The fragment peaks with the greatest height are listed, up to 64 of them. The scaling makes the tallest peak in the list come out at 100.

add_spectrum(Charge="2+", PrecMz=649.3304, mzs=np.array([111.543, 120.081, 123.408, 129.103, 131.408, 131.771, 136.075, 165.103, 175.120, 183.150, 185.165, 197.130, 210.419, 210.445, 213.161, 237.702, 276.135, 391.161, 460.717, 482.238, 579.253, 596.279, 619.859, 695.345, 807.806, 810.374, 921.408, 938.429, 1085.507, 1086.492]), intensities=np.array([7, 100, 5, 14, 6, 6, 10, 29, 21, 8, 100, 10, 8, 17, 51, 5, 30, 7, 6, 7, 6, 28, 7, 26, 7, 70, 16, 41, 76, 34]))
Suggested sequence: VIFQDVNSGYR (99%)
PTMs: none
Molecular formula: C58H88N16O18
Theoretical neutral mass: 1296.6463 Da
Precursor error: -0.0 ppm
Intensity explained: 78%
Bonds covered: 7 of 10
Precursor neutral mass: 1296.646 Da
Ions assigned: 120.081 Imm-F | 136.075 Imm-Y | 175.120 y1 | 185.165 a2 | 213.161 b2 | 276.135 internal FQ | 391.161 internal FQD | 460.717 y8-18^2+ | 482.238 y4 | 579.253 y5-17 | 596.279 y5 | 695.345 y6 | 810.374 y7 | 921.408 y8-17 | 938.429 y8 | 1085.507 y9

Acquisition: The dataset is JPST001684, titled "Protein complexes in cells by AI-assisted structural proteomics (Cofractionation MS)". Material from Bacillus subtilis subsp. subtilis str. 168 was analysed. Conditions of this sample: strain: 168. Enzyme used for proteolysis: trypsin. The instrument in this experiment was Q Exactive.